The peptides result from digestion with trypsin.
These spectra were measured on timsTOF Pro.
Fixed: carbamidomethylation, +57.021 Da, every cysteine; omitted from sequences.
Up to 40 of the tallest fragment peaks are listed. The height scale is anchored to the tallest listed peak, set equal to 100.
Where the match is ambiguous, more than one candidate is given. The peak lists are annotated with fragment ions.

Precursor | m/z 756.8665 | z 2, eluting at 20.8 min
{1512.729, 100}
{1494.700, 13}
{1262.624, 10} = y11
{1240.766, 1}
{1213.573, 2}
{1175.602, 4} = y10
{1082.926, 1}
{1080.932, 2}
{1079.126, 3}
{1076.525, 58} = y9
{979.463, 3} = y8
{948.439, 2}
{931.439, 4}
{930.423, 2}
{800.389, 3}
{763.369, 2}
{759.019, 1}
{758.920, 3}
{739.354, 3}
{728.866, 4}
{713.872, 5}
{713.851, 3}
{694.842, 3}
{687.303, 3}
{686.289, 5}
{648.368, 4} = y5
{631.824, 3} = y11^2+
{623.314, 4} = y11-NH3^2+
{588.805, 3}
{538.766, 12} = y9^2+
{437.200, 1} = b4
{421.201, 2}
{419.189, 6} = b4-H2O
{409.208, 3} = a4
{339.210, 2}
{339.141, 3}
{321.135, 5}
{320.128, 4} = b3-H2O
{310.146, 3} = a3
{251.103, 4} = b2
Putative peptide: SYSVPSDEKEIMK (prob. 90%)
Modifications: none
Chemical formula: C65H105N15O24S
Monoisotopic mass: 1511.7178 Da
Mass error: +0.5 ppm
Explained intensity: 39%
Bond coverage: 5 of 12
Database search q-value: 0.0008
Neutral mass: 1511.718 Da